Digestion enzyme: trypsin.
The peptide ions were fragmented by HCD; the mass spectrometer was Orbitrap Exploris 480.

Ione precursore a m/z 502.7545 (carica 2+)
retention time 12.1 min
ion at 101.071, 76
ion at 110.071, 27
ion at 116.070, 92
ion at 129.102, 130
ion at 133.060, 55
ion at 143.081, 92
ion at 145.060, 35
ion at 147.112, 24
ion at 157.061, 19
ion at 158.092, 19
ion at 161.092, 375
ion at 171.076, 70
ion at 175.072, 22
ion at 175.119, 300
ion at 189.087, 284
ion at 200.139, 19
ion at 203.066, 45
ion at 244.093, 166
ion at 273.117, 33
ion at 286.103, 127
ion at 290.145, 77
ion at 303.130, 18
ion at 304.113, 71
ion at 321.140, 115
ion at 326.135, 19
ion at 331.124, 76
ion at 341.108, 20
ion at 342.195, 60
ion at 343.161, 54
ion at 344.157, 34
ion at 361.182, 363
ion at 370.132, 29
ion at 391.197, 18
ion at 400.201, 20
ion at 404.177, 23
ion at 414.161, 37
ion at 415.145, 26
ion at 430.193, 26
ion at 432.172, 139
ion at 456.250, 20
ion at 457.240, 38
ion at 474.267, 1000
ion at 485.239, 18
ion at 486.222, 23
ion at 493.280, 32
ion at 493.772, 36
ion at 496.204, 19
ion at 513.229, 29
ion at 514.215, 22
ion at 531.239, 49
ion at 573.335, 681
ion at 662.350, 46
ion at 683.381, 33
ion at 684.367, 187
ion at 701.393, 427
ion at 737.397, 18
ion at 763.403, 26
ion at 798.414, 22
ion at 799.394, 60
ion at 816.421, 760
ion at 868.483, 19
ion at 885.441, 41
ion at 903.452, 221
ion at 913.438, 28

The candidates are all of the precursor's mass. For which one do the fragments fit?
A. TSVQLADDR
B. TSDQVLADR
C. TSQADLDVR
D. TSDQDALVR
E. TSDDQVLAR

Best fit: B
Matched b and y ion counts: 5 for A, 12 for B, 4 for C, 8 for D and 6 for E.

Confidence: 99%
Identified fragments:
175.119 y1
290.145 y2
361.182 y3
474.267 y4
573.335 y5
701.393 y6
816.421 y7
903.452 y8
189.087 b2
304.113 b3
432.172 b4
531.239 b5
158.092 y1-NH3
273.117 y2-NH3
344.157 y3-NH3
457.240 y4-NH3
683.381 y6-H2O
684.367 y6-NH3
342.195 y6-H2O^2+
798.414 y7-H2O
799.394 y7-NH3
400.201 y7-NH3^2+
885.441 y8-H2O
171.076 b2-H2O
286.103 b3-H2O
414.161 b4-H2O
415.145 b4-NH3
513.229 b5-H2O
514.215 b5-NH3
161.092 a2
404.177 a4
175.072 SD-CO internal
203.066 SD internal
244.093 DQ internal
331.124 SDQ internal
343.161 DQV internal
430.193 SDQV internal
101.071 immonium Q